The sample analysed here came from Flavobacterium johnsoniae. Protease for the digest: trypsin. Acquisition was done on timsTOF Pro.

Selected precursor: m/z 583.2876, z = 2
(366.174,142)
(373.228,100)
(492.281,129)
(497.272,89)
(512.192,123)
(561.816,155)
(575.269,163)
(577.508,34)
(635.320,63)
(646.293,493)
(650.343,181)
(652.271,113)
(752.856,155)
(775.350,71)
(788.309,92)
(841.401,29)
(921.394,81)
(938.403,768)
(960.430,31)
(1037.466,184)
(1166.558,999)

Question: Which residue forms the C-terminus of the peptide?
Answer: That is arginine (R).

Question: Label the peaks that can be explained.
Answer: 646.293: y5; 775.350: y6; 938.403: y7; 1037.466: y8; 921.394: y7-NH3; 373.228: b3-H2O

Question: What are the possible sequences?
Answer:
- KVYENMPER - high